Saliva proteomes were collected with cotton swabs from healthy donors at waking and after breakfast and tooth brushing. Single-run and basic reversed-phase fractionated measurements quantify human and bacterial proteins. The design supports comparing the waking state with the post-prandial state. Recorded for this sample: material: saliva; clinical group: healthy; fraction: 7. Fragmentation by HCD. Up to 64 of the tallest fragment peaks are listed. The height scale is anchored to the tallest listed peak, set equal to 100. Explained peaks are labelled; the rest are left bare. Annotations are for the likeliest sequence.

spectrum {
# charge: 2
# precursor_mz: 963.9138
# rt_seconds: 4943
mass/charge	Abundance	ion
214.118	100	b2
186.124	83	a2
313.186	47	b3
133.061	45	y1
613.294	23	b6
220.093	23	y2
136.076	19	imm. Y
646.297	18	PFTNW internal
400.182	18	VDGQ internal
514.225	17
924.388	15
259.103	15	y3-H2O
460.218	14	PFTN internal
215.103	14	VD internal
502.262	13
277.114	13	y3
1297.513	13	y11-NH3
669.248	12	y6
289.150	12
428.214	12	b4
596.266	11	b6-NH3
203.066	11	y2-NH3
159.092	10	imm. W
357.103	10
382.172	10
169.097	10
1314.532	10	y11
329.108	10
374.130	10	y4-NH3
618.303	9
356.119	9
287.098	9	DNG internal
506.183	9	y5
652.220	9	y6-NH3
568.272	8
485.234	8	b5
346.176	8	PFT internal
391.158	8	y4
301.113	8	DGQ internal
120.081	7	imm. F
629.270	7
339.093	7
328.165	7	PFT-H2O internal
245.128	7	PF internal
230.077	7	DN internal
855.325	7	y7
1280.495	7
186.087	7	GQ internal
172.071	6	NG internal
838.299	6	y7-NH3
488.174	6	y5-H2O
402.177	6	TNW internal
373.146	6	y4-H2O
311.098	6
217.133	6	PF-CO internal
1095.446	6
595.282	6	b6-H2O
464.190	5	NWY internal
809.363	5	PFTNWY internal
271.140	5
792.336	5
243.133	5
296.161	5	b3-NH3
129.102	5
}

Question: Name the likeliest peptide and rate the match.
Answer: NVVDGQPFTNWYDNGSN
Conf.: 99%

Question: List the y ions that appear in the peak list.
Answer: y1, y2, y3, y4, y5, y6, y7 and y11.

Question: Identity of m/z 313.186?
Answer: The m/z 313.186 peak is b3, meaning the first 3 residues (NVV), charge 1+.

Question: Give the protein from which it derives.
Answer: Pancreatic alpha-amylase (AMY2A, P04746), residues 414 to 430 (not unique: other genes encoding it, 4).